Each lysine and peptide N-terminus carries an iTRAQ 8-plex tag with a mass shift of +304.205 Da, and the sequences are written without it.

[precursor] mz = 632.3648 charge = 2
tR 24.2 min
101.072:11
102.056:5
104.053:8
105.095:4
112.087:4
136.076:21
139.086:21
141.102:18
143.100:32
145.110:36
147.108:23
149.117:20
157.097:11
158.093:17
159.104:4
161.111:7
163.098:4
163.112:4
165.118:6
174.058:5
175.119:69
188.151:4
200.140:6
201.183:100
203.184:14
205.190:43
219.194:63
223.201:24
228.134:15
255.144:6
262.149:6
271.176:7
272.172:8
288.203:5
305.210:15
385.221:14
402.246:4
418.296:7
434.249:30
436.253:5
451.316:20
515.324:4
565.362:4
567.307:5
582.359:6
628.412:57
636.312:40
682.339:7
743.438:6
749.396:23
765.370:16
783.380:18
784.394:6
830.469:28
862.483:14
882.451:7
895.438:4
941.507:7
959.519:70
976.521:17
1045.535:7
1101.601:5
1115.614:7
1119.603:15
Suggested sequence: ESDLLNLR - 0.99
Formula: C47[13C]7H94N15[15N]O18
Theoretical neutral mass: 1262.7137 Da
Mass error: +1.0 ppm
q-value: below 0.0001
Source protein: Transketolase (A0A3Q1FBG6)
Protein positions: 94-101
What each peak is: 175.119 = y1; 628.412 = y5; 636.312 = b3; 434.249 = b1; 830.469 = y7; 749.396 = b4; 158.093 = y1-17; 976.521 = b6; 305.210 = cleaved tag; 862.483 = b5; 385.221 = y3-17; 271.176 = y2-17; 743.438 = y6; 288.203 = y2; 102.056 = E immonium; 515.324 = y4; 402.246 = y3; 112.087 = R-17 immonium

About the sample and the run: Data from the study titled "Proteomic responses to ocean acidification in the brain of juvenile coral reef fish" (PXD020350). In terms of species, the sample is from Acanthochromis polyacanthus. Sample details: material: whole brain; time: juvenile, 5 weeks old; extract: protein, tryptic peptides, SCX fractionated; mixed channels: control and elevated CO2 (short-term, long-term, inter-generational) for sensitive and tolerant parental phenotypes. The proteins were cleaved with trypsin. What were the spectra measured on? Q Exactive HF.